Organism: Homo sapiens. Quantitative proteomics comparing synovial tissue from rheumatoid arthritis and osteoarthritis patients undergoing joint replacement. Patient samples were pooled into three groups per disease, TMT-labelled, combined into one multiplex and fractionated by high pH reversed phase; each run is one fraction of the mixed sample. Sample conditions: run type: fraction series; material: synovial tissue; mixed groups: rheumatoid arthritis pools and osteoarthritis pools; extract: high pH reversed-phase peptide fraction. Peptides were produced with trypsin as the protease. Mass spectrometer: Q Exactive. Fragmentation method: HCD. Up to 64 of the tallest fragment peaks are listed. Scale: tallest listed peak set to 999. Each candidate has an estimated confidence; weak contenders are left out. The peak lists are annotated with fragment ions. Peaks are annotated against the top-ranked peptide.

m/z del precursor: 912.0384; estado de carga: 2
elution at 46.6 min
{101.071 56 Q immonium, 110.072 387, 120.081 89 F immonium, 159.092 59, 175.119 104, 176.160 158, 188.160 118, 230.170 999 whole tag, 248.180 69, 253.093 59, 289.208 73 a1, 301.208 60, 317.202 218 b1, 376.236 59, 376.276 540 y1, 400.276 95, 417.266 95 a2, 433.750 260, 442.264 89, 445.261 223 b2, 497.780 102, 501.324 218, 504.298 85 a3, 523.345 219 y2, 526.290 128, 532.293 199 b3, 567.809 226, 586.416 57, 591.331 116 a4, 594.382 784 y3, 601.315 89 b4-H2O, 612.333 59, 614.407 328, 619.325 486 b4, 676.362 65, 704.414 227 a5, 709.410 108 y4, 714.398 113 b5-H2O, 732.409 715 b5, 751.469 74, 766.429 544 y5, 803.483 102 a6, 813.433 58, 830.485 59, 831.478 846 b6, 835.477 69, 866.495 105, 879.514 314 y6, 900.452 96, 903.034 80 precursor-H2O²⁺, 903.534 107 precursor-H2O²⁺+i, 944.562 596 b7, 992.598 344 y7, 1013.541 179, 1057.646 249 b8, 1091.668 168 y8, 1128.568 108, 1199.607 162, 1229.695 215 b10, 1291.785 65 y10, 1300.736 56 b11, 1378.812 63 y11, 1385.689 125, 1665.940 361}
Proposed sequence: (tmt)-SQSSLVLIGDAFK(tmt)
Chance of being right: 99%
Alternatives: -
Molecular formula: C77[13C]8H141N17[15N]2O24 | Explained intensity: 69% | From protein: Myomesin-2 (MYOM2, P54296) | Measured neutral mass: 1822.062 Da | Order taken from the database: none
Probably co-isolated: (tmt)-AVTLHDQGTAQWADLSSQFYLR (3+, m/z 912.80): y1 175.119, b2 400.276, b3 501.324, b4 614.407, b5 751.469, b6 866.495, y7 900.452, y8 1013.541, y9 1128.568, y10 1199.607, y11 1385.689